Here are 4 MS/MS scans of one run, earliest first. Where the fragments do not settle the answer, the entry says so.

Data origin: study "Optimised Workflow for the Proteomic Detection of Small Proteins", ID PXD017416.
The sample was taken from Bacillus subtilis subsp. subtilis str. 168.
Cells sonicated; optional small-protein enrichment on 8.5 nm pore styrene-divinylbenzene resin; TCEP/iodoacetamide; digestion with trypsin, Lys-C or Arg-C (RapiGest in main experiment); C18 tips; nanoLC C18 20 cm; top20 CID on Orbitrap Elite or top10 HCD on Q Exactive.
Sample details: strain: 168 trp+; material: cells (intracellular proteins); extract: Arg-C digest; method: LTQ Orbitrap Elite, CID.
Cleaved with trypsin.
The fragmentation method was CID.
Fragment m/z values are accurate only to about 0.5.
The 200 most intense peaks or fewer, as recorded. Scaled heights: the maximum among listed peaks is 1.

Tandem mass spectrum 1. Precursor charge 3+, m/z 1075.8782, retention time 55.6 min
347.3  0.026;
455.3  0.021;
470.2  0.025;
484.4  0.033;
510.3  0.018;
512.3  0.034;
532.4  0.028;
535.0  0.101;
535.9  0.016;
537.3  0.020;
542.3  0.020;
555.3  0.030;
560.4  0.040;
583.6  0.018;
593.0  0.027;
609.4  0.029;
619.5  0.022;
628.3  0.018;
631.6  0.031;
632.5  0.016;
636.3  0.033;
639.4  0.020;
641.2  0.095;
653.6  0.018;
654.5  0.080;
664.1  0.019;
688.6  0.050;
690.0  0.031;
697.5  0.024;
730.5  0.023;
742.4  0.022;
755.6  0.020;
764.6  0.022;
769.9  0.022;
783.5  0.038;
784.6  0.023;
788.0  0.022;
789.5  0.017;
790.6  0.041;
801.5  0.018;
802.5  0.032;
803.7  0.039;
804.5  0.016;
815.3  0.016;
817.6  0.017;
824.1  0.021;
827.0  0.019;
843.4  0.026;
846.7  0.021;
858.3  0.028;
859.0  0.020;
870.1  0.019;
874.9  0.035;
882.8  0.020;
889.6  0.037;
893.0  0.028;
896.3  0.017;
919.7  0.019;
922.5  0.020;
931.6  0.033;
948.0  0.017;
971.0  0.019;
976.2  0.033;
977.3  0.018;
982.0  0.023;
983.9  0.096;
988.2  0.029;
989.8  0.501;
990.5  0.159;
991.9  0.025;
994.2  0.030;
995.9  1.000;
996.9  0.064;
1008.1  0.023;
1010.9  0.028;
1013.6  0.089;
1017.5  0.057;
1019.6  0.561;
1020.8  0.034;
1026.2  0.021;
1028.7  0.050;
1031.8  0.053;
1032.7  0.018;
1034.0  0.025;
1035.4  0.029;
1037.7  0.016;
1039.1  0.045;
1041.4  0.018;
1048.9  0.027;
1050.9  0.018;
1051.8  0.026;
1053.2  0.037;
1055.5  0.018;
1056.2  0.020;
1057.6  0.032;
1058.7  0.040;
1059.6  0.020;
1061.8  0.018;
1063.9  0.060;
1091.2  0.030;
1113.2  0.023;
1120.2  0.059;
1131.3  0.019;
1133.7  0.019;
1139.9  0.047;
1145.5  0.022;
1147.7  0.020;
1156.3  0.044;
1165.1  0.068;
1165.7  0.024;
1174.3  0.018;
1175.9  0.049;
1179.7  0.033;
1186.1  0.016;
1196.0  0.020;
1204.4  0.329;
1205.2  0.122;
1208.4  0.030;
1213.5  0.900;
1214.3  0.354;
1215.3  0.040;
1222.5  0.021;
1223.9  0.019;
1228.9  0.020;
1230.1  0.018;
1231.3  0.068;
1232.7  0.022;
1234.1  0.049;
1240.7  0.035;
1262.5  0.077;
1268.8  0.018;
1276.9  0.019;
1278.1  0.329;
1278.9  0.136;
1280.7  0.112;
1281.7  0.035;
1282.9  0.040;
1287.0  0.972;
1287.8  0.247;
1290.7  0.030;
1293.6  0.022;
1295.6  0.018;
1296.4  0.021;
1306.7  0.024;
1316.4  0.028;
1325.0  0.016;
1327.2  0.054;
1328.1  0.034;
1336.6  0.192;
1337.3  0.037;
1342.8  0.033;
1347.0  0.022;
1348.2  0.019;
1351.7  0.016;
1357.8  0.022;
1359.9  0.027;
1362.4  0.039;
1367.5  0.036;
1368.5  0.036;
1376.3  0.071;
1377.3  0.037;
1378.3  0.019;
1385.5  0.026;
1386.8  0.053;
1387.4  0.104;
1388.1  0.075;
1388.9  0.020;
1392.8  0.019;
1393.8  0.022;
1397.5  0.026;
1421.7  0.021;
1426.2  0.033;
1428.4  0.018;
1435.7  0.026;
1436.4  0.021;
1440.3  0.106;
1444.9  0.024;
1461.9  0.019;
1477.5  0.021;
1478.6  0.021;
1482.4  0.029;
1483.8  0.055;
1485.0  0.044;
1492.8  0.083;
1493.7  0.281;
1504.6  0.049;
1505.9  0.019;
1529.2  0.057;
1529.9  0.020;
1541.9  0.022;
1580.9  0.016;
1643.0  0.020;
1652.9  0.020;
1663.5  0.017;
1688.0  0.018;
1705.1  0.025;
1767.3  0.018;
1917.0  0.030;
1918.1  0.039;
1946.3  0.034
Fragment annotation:
347.3: y3
931.6: y8
535.0: y9++
1280.7: y11
641.2: y11++
1393.8: y12
983.9: y17++
1213.5: y21++
1287.0: y22++
1336.6: y23++
1492.8: y26++
995.9: y26+++
1019.6: y27+++
555.3: b6
654.5: b7
1440.3: b26++
1204.4: y21-H2O++
989.8: y26-H2O+++
1278.1: y22-H2O++ or y22-NH3++
1281.7: y11 isotope
Leading candidate: VAAPDTVFPFSQAESVWLPN(+0.98)HKDVLETAR
Estimated probability: 95%
Mass error: -0.5 ppm; Share of listed intensity explained: 47%; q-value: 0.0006; Protein: Pyruvate dehydrogenase E1 component subunit beta (pdhB, P21882); Organism: Bacillus subtilis; Observed mass: 3224.613 Da

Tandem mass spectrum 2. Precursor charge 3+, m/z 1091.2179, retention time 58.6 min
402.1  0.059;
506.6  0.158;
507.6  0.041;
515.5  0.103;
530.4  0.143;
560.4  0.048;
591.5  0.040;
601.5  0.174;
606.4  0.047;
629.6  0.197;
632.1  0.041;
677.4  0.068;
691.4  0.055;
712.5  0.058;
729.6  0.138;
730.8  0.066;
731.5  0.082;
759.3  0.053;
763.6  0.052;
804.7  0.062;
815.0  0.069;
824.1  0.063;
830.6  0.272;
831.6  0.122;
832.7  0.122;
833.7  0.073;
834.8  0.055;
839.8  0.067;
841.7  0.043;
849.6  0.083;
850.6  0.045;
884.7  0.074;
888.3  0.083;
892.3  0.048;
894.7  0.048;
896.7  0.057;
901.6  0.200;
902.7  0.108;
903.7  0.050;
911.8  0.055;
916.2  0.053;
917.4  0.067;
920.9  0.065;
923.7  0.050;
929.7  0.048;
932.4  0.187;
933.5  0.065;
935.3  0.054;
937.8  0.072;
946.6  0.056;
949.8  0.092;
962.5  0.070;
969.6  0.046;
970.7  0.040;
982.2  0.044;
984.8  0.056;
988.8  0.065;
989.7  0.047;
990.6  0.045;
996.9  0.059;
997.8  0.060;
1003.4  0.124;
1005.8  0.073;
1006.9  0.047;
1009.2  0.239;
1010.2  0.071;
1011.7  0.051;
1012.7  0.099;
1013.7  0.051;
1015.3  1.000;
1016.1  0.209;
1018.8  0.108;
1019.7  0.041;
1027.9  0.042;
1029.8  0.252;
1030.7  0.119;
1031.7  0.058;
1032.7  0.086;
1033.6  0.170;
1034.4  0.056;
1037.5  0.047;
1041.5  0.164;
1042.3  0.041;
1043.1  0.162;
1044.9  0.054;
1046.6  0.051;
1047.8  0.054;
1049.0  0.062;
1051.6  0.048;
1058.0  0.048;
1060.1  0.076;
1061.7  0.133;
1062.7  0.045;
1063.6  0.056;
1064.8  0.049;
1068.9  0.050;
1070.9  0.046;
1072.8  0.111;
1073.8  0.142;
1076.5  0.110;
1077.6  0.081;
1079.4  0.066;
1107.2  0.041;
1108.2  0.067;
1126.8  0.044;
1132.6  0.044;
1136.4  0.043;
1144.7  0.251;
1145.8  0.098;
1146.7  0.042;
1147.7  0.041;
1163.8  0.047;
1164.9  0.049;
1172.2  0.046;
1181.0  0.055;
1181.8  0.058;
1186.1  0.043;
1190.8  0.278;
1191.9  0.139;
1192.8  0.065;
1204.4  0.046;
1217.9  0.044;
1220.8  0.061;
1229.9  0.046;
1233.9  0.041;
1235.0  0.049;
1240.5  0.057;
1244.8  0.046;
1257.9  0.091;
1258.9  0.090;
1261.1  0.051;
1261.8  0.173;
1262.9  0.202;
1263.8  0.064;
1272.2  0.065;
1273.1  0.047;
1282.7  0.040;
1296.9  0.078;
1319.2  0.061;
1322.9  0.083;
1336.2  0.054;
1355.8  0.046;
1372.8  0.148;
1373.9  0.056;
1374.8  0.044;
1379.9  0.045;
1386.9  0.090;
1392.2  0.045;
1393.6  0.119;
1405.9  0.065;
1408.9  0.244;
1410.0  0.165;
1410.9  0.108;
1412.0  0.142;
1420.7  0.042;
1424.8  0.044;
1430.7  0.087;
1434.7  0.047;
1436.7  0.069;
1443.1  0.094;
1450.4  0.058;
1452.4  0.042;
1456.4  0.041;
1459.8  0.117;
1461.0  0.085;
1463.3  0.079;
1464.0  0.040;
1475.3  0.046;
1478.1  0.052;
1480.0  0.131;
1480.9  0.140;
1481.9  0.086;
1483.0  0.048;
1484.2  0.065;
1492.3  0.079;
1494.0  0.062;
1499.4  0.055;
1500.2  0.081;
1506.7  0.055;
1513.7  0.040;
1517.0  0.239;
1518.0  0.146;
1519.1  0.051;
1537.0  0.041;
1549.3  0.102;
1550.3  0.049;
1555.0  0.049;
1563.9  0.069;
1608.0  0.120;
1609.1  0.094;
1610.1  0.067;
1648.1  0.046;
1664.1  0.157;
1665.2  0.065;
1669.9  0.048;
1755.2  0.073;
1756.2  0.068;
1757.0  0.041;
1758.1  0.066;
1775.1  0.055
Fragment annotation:
530.4: y4
601.5: y5
729.6: y6
830.6: y7
901.6: y8
1029.8: y9
515.5: y9++
1144.7: y10
1257.9: y11
629.6: y11++
1372.8: y12
1459.8: y13
1517.0: y14
1664.1: y15
1386.9: y24++
1430.7: y25++
1015.3: y27+++
1061.7: b9
1190.8: b10
1261.8: b11
1408.9: b12
1480.0: b13
1549.3: b28++
1011.7: y9-H2O
1012.7: y9-NH3
831.6: y7 isotope
902.7: y8 isotope
1013.7: y9-NH3 isotope
1030.7: y9 isotope
1062.7: b9 isotope
1145.8: y10 isotope
1191.9: b10 isotope
1258.9: y11 isotope
1373.9: y12 isotope
1410.0: b12 isotope
1480.9: b13 isotope
1518.0: y14 isotope
1665.2: y15 isotope
Leading candidate: LDLASYRELEAFAQ(+0.98)FGSDLDQATQAKLNR
Estimated probability: 60%
Other candidates: LDLASYRELEAFAQFGSDLDQ(+0.98)ATQAKLNR (20%)
Localization is not certain.
Observed mass: 3270.632 Da

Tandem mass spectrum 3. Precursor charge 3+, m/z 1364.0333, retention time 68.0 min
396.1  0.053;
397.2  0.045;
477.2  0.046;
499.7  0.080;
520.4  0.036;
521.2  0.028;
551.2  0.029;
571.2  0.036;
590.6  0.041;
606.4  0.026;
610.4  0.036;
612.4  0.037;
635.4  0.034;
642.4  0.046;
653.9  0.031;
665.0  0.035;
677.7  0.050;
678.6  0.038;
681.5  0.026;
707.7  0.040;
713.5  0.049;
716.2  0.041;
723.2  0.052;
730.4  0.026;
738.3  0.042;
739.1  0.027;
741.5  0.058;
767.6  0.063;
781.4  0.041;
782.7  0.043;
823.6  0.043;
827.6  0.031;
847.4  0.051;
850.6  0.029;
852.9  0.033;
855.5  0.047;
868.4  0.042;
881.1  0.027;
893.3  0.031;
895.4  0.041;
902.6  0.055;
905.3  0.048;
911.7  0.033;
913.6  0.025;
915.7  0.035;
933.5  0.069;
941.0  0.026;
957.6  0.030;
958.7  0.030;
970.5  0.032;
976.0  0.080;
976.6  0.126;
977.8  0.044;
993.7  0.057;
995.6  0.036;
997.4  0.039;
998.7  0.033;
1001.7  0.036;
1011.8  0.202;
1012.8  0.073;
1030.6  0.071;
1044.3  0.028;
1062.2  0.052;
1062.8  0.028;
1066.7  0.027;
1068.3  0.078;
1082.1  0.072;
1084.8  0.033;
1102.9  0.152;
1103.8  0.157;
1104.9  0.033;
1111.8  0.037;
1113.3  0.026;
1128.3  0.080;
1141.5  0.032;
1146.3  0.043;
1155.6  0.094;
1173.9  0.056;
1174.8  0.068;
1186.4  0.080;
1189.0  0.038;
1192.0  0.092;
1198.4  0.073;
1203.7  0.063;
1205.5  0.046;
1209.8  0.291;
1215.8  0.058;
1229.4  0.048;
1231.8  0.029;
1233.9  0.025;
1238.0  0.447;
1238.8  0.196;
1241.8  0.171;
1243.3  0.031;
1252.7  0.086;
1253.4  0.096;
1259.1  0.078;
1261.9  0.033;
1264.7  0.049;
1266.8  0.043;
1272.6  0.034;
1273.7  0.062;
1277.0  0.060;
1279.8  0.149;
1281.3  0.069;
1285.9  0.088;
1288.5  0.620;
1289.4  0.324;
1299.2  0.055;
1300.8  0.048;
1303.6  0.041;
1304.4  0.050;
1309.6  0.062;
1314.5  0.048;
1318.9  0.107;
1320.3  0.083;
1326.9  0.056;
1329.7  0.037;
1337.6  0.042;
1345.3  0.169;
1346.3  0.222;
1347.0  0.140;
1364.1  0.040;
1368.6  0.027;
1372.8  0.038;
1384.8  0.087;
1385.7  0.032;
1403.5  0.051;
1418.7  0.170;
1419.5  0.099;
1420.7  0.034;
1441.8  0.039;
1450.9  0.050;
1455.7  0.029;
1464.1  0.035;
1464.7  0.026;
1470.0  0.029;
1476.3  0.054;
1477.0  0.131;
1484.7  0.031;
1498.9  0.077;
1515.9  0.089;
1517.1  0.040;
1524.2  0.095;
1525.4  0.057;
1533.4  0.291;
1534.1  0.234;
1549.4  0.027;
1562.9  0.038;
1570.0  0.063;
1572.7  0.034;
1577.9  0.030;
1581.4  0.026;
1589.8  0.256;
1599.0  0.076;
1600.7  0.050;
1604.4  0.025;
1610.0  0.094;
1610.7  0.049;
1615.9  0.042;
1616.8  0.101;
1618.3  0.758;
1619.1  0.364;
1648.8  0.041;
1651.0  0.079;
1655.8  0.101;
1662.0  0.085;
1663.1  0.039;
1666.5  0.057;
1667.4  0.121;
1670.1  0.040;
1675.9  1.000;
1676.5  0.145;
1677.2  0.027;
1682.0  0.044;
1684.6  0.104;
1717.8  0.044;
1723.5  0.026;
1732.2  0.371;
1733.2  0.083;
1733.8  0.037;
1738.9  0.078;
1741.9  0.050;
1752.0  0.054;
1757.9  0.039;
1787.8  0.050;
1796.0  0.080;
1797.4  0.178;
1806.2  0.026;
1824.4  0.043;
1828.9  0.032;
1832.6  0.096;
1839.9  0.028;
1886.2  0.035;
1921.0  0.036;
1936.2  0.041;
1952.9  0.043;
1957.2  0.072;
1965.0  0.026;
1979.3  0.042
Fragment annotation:
1273.7: y12
1372.8: y13
1616.8: y15
976.6: y18++
1209.8: y23++
1288.5: y25++
1345.3: y26++
1418.7: y27++
1533.4: y29++
1589.8: y30++
1618.3: y31++
1732.2: y33++
741.5: b7
855.5: b8
1615.9: b15
1279.8: y25-H2O++
1524.2: y29-H2O++
1655.8: b16-NH3
1103.8: y10 or y21++
1238.0: b24++ or y24++
1797.4: b35-NH3++ or b35-H2O++
Leading candidate: AVEQAELNGLNDFLTGPNAIAFSTEDVVAPAKVLN(+0.98)DFAK
Estimated probability: 55%
Other candidates: AVEQAELNGLNDFLTGPN(+0.98)AIAFSTEDVVAPAKVLNDFAK (20%)
Localization is not certain.
Observed mass: 4089.078 Da

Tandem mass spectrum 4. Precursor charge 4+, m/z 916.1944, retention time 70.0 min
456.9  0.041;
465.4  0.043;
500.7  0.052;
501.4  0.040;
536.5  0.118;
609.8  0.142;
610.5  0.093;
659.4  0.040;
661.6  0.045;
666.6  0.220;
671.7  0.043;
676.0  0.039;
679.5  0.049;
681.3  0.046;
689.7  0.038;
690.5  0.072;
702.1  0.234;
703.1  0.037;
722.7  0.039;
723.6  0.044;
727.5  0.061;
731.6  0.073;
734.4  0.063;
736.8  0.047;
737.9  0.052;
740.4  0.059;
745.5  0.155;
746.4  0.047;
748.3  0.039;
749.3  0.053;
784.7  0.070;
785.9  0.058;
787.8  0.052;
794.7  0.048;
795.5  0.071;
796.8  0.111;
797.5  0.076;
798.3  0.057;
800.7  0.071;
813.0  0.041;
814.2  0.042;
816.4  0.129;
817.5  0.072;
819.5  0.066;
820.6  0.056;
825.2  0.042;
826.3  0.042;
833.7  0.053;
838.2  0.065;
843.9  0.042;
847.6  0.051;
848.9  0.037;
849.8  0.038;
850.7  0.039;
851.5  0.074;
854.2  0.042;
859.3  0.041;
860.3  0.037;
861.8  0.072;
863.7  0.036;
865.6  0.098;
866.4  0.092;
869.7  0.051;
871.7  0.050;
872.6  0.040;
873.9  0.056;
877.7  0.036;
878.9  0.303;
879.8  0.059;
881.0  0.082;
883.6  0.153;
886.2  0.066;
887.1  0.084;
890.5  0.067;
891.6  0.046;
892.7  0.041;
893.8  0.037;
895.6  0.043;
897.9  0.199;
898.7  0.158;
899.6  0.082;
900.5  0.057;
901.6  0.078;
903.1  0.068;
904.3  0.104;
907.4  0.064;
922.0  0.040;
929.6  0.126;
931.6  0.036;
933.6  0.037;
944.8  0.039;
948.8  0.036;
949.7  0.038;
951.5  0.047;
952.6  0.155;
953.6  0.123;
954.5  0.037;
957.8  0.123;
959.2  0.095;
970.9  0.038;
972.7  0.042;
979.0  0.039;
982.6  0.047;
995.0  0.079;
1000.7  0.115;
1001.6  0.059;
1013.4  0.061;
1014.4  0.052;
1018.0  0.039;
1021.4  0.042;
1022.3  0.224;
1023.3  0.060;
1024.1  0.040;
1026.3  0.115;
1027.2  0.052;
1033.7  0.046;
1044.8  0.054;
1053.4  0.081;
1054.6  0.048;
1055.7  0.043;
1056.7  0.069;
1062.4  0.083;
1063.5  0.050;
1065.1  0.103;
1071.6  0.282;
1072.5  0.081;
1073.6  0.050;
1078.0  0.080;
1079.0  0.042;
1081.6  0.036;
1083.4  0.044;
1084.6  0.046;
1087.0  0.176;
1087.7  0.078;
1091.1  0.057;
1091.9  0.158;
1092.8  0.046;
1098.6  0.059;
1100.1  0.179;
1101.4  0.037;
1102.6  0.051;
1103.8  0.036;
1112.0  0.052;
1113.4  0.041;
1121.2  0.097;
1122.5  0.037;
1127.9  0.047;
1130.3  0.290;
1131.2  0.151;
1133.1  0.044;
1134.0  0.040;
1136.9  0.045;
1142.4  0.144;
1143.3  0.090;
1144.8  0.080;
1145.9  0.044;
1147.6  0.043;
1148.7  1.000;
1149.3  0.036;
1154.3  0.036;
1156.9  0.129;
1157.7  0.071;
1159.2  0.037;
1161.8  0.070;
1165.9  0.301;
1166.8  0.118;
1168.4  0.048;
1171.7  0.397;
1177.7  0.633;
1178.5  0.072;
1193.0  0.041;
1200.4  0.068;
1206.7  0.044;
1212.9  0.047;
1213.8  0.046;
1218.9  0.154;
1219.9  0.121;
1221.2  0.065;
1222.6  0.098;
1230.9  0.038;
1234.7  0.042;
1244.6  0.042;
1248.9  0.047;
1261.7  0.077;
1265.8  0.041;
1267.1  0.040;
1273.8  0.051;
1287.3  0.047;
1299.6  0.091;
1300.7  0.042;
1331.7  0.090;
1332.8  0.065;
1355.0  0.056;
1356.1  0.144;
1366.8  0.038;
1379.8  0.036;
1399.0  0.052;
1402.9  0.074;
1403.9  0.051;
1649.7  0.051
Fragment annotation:
679.5: y7
865.6: y9
952.6: y10
1379.8: y14
878.9: y17++
1087.0: y21++
1165.9: y23++
1222.6: y24++
745.5: b8
816.4: b9
929.6: b10
1000.7: b11
1071.6: b12
1218.9: b13
1402.9: b15
1091.9: b22++
1142.4: b23++
1299.6: b26++
1356.1: b27++
1177.7: y12-NH3
1026.3: b21-H2O++
1331.7: y26++ or b14
746.4: b8 isotope
817.5: b9 isotope
1001.6: b11 isotope
1072.5: b12 isotope
1178.5: y12-NH3 isotope
1219.9: b13 isotope
1403.9: b15 isotope
Leading candidate: VGSAEETAALAAFLASEEASYITGQQ(+0.98)ISADGGSMKSI
Estimated probability: 30%
Other candidates: VGSAEETAALAAFLASEEASYITGQ(+0.98)QISADGGSMKSI (25%); VGSAEETAALAAFLASEEASYITGQQISADGGSMKSI via the M+1 peak (25%)
Protein: NADPH-dependent reductase BacG (bacG, P39644); Organism: Bacillus subtilis; Observed mass: 3660.748 Da